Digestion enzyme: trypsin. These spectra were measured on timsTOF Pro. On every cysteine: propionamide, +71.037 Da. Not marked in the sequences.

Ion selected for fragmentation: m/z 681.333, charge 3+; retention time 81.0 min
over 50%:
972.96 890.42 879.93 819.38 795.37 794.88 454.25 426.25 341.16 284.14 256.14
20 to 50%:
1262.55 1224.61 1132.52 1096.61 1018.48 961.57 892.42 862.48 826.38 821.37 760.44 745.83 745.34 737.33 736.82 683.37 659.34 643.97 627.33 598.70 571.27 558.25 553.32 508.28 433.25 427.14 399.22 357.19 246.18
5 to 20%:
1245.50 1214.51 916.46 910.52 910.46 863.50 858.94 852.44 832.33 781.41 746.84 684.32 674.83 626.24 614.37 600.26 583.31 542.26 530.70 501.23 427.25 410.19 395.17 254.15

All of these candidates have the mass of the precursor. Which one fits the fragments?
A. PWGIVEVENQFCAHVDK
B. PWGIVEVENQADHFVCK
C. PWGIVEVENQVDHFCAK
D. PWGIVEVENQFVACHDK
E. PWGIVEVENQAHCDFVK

(E)
How many b and y ions match? 13 for A, 15 for B, 13 for C, 13 for D and 17 for E.

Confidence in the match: 99%
Fragment annotation: 879.93 (y15^2+); 819.38 (y6); 890.42 (y7); 256.14 (a2); 454.25 (b4); 426.25 (a4); 341.16 (b3); 794.88 (y13^2+); 972.96 (y16^2+); 284.14 (b2); 553.32 (b5); 1132.52 (y9); 399.22 (internal-GIVE); 737.33 (y12-NH3^2+ 13C); 357.19 (internal-WGI); 246.18 (y2); 736.82 (y12-NH3^2+); 508.28 (y4); 558.25 (y9-NH3^2+); 1018.48 (y8); 745.34 (y12^2+); 501.23 (y8-NH3^2+); 781.41 (b7); 410.19 (y6^2+); 910.46 (b8)